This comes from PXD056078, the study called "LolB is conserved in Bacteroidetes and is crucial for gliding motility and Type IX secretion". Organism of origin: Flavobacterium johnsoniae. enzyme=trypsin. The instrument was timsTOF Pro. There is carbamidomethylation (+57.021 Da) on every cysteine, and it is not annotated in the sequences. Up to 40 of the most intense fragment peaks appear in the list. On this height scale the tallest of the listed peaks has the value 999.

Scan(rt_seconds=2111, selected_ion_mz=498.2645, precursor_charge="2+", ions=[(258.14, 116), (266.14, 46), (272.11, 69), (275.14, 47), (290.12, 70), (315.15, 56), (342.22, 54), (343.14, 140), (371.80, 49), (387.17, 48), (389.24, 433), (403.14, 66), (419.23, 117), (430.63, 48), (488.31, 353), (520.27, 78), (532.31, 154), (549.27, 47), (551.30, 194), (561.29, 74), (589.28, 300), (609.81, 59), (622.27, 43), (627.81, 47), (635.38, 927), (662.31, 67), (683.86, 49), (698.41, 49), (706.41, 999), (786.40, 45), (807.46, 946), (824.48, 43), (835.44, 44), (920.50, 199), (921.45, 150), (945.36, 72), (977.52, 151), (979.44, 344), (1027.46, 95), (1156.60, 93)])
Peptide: GMTAFVLEK - high, 99%
PTMs: none; Monoisotopic mass: 994.5158 Da; Precursor mass error: -1.3 ppm; Intensity explained: 59%; Observed mass: 994.514 Da; Residues whose order the peaks leave open: G1-M2, L7-K9
Identified fragments:
  706.41 y6
  807.46 y7
  635.38 y5
  389.24 y3
  488.31 y4
  920.50 y8-H2O
  343.14 b4-H2O
  290.12 b3
  272.11 b3-H2O